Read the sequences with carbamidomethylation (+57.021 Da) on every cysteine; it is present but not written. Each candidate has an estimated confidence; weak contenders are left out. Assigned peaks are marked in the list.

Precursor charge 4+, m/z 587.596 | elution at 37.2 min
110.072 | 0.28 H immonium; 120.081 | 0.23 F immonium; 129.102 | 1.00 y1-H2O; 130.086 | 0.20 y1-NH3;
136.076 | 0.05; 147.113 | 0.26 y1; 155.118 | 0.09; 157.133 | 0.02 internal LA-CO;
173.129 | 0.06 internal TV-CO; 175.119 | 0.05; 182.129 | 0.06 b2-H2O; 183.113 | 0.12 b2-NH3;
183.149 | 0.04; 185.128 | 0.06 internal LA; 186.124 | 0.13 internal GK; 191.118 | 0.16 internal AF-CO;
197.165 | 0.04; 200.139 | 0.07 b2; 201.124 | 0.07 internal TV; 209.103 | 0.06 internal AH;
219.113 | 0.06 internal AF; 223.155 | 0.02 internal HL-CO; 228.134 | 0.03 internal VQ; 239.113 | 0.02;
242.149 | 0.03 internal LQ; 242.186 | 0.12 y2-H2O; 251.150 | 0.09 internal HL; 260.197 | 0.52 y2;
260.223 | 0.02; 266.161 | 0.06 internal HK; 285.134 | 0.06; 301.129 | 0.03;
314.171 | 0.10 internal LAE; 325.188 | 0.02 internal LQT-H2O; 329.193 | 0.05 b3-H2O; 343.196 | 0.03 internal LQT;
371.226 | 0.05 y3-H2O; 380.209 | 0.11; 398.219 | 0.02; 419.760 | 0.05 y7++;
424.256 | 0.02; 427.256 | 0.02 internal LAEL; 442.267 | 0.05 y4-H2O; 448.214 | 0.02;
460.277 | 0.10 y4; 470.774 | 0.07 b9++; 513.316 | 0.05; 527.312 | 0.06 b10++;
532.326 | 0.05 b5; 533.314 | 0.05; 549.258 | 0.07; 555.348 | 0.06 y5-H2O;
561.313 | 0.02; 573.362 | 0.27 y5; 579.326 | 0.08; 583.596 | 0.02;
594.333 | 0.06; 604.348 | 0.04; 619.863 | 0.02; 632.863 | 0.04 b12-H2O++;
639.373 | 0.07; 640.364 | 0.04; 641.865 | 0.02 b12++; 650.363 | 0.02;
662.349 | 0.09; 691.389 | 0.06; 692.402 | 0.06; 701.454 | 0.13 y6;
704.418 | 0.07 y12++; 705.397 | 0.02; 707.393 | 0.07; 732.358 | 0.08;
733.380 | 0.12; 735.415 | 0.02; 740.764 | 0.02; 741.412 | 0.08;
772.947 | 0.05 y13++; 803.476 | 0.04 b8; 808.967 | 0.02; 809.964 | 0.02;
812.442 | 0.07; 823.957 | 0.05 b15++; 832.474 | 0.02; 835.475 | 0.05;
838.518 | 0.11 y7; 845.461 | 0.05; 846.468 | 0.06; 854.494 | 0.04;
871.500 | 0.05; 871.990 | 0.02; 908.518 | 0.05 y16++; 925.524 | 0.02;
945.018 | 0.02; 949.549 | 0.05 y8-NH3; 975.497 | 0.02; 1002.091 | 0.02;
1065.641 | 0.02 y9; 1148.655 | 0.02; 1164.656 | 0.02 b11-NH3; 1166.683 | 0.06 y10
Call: KAFGKTVAHLQTVQHKLAELK (prob. 0.99)
Mods: none | Intensity explained: 70% | Cleavages seen: 13 of 20 | Species: Homo sapiens | Observed mass: 2346.355 Da | Residues whose order the peaks leave open: K1-A2, F3-K5, T6-A8, V13-Q14, A18-E19

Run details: The sample material stems from Homo sapiens. Protease for the digest: trypsin. MS/MS fragmentation: HCD.